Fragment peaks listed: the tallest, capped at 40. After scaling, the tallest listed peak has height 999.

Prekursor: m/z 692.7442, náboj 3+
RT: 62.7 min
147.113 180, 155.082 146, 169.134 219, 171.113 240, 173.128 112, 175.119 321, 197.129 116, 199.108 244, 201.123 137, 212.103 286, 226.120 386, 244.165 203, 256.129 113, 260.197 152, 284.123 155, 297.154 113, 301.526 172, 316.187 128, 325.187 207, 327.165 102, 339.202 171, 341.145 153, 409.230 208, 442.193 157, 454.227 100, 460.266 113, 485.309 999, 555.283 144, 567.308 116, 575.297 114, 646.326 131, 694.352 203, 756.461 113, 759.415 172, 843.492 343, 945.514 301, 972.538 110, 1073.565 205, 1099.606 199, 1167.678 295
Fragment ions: 147.113 = y1, 171.113 = a2, 199.108 = b2, 226.120 = internal PGA, 256.129 = b3, 260.197 = y2, 325.187 = internal LPN, 327.165 = b4, 339.202 = internal IPQ, 341.145 = internal PGAN[+0.9840], 442.193 = b5, 454.227 = internal PGAN[+0.9840]I, 485.309 = y4, 555.283 = b6, 756.461 = y7, 843.492 = y8, 1167.678 = y11
Assignment: TPGAN[+0.9840]IIKLPNISASIPQLK (0.95)

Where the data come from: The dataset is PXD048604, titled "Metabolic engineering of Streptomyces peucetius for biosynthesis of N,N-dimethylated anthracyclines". Sampled organism(s): Streptomyces peucetius subsp. caesius. Proteins were digested with trypsin. Precursors were fragmented using HCD; instrument: Q Exactive HF.